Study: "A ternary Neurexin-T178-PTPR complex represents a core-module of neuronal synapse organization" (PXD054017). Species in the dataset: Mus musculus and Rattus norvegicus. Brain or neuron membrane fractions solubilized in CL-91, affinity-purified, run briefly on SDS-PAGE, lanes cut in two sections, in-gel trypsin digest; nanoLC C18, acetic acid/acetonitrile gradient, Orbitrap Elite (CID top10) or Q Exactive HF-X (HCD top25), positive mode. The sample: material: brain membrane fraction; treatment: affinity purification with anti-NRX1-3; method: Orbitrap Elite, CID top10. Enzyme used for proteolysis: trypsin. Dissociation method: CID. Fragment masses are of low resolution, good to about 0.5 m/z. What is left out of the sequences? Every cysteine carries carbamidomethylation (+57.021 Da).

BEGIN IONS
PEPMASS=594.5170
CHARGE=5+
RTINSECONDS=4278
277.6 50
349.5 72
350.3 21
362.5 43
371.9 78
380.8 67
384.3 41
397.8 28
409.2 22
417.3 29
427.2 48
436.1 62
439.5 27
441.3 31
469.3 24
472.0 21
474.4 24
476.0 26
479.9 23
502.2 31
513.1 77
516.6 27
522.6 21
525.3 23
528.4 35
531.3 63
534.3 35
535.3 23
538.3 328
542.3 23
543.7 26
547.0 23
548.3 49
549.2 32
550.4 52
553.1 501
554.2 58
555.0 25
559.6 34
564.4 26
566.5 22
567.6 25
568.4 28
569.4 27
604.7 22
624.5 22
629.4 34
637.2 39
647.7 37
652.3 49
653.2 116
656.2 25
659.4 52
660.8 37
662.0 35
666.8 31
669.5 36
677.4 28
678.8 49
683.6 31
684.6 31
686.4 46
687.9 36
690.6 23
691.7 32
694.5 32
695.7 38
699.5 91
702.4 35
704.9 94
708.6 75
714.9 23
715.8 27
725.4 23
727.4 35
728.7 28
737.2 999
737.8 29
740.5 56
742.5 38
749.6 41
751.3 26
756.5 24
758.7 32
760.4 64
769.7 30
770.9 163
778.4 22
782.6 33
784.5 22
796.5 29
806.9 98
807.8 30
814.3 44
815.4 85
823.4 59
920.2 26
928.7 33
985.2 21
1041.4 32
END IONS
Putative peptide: RLNFQTPGM[Oxidation]ASHPPIPILELADHIER (near certain, 98%)
Precursor error: +3.3 ppm | Backbone bonds with an ion: 8 of 25 | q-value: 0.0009
Peak assignments:
- b3+, 384.3
- y3+, 417.3
- y14+++, 538.3
- y11++, 653.2
- b5+, 659.4
- y19+++, 704.9
- y20+++, 737.2
- y6+, 740.5
- b6+, 760.4
- y21+++, 770.9
- y14++, 806.9